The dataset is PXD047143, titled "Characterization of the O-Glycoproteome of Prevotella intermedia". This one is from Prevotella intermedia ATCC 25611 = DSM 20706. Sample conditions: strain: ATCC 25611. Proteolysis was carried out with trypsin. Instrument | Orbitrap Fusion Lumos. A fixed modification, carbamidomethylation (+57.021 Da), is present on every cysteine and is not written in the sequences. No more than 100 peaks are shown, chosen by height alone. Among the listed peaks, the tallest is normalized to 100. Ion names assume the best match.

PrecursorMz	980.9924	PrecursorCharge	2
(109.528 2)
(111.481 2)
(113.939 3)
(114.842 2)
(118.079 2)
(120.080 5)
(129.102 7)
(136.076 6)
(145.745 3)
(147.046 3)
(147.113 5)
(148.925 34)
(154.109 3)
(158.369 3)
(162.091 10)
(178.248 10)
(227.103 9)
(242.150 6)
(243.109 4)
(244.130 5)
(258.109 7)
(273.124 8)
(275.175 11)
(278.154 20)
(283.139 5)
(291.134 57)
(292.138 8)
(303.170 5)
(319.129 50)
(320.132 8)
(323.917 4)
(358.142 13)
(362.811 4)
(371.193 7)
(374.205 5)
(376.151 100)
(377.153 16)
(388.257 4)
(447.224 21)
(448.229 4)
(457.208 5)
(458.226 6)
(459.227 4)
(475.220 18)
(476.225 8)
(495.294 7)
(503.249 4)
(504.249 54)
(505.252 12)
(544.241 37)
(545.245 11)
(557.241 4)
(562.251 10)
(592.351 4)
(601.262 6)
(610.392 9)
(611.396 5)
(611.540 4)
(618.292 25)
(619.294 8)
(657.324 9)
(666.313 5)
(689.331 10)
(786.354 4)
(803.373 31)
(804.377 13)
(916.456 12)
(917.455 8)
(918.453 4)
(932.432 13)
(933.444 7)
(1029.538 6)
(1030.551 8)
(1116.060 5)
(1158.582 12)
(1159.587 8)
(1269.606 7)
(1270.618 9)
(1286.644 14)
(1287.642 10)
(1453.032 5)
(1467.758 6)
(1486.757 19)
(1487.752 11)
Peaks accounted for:
ion	m/z
y1	147.11
y2	278.15
y4	504.25
y5	618.29
y6	689.33
y7	803.37
y8	916.46
y9	1029.54
y10	1158.58
y11	1286.64
y13	1486.76
b2	319.13
b3	376.15
b4	475.22
b5	562.25
b8	932.43
y1-H2O	129.10
y5-NH3	601.26
y11-NH3	1269.61
b3-H2O	358.14
b4-H2O	457.21
b5-H2O	544.24
b6-H2O	657.32
a2	291.13
a4	447.22
internal PE	227.10
internal IQ	242.15
internal GVS	244.13
internal QE	258.11
internal ANP	283.14
internal IQE	371.19
internal SIQE	458.23
immonium Y	136.08
a2 M+1	292.14
b2 M+1	320.13
b3 M+1	377.15
a4 M+1	448.23
b4 M+1	476.23
y4 M+1	505.25
b5-H2O M+1	545.25
y5 M+1	619.29
y7 M+1	804.38
y8 M+1	917.46
y8 M+2	918.45
y10 M+1	1159.59
y11-NH3 M+1	1270.62
y11 M+1	1287.64
y13 M+1	1487.75
Match: (+26.02)-EYGVSIQELINANPEMK - 90%
PTMs: an acetaldehyde adduct on the N-terminus
Mass error: +4.6 ppm
Intensity explained: 78%
Cleavages seen: 14 of 16
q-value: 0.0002
Measured neutral mass: 1959.970 Da